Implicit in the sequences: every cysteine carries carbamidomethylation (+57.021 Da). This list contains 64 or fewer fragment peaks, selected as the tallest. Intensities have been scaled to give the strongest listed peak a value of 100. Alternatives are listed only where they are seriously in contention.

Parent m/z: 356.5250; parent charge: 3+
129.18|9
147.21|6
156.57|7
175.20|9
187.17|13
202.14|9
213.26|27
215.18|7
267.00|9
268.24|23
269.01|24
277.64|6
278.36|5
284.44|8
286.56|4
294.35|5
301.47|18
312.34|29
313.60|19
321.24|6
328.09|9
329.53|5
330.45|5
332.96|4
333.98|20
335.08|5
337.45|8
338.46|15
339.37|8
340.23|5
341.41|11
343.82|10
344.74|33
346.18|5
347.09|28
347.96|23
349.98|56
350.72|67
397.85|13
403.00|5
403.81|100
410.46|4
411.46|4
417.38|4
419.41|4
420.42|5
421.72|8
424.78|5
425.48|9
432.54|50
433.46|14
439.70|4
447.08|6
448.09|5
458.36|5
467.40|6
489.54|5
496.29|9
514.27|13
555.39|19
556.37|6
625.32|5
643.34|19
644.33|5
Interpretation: ERLDELHR
Certainty: almost certain, 99%
Modifications: none; Monoisotopic mass: 1066.5520 Da; Mass error: +1.1 ppm; Matched intensity: 24%; Cleavages seen: 4 of 7; Protein's organism: Magallana gigas; Neutral mass: 1066.553 Da; Order not fixed by the main ion series: E1-D4
Peak identities: p-H2O³⁺ = 350.72, y2 = 312.34, y3²⁺ = 213.26, b2-H2O = 268.24, b5 = 643.34, b4 = 514.27, b4-H2O = 496.29, y3 = 425.48, y1 = 175.20, y4²⁺ = 277.64, b5 13C = 644.33

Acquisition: The sample was obtained from Magallana gigas. Sample conditions: material: gill mitochondria; extract: phosphoprotein-enriched mitochondrial proteins. Proteolysis: trypsin. The fragment scans are low resolution (about ±0.5 m/z).